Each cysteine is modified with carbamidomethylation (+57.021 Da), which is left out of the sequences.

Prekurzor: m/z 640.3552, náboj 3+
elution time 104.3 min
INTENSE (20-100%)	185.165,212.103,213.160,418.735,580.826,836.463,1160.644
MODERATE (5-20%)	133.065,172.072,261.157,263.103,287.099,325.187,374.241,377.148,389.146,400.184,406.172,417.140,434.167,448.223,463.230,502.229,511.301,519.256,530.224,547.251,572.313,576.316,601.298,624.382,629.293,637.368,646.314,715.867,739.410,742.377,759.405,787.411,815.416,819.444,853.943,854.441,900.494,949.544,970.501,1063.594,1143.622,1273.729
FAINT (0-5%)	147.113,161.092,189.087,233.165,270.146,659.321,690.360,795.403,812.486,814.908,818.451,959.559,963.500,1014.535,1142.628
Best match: VIGNDFLPNLPDLHLNK - 99%
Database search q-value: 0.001 | Measured neutral mass: 1918.044 Da | Cleavage: one end was not made by the enzyme | Residues whose order the peaks leave open: V1-I2, G3-F6
What each peak is: y1 at 147.113; int(GN) at 172.072; a2 at 185.165; int(PN) at 212.103; b2 at 213.160; y2 at 261.157; int(DF) at 263.103; int(GND) at 287.099; int(LPN) at 325.187; y3 at 374.241; int(NDF) at 377.148; int(IGND) at 400.184; y7++ at 418.735; int(GNDF) at 434.167; int(PDLH) at 463.230; y4 at 511.301; y10-NH3++ at 572.313; int(PDLHL) at 576.316; y10++ at 580.826; y5 at 624.382; b6-NH3 at 629.293; y11++ at 637.368; b6 at 646.314; int(PDLHLN) at 690.360; y6 at 739.410; b7-NH3 at 742.377; b7 at 759.405; y7-H2O at 818.451; y7-NH3 at 819.444; y7 at 836.463; y15++ at 853.943; y15++ isotope at 854.441; y8 at 949.544; b9 at 970.501; y9 at 1063.594; y10-H2O at 1142.628; y10-NH3 at 1143.622; y10 at 1160.644; y11 at 1273.729

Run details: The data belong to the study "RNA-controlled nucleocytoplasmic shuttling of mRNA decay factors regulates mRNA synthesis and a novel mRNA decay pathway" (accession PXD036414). Biological source: Saccharomyces cerevisiae. The sample: treatment: anti-FLAG pull-down (bait Xrn1-FLAG); extract: SDS-PAGE in-gel tryptic digest. The digestion used trypsin. Note that the data were acquired on Q Exactive with HCD fragmentation.